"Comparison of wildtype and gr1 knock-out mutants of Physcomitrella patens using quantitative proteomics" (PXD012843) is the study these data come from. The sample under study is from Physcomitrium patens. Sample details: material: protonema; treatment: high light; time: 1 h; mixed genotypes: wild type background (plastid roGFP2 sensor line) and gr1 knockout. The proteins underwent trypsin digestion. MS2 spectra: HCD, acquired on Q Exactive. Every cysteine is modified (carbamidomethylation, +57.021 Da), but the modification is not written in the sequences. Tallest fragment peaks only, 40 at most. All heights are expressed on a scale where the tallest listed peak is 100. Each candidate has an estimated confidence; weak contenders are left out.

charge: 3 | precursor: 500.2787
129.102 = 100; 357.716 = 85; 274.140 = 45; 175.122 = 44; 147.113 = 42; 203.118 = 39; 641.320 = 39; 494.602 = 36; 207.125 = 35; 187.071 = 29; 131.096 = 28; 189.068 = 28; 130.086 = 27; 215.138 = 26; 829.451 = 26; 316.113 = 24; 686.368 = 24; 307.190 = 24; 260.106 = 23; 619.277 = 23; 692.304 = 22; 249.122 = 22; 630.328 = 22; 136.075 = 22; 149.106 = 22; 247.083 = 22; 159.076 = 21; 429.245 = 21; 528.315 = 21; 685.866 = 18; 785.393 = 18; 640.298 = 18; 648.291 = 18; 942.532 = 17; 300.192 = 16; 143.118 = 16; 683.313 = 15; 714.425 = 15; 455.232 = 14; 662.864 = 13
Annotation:
* 129.102 = y1-H2O
* 357.716 = y6 2+
* 147.113 = y1
* 494.602 = precursor-NH3 3+
* 130.086 = y1-NH3
* 829.451 = y7
* 316.113 = int DAE
* 686.368 = y12 2+ 13C
* 528.315 = y9 2+
* 685.866 = y12 2+
* 785.393 = b7
* 942.532 = y8
* 714.425 = y6
* 455.232 = int SRPN
Hits:
  KDAELLDSRPNIK, probability 0.99
Mods: none; Molecular formula: C64H111N19O22; Precursor error: -0.6 ppm; Intensity explained: 42%; Neutral mass: 1497.814 Da; Order not fixed by the main ion series: D2-E4, S8-I12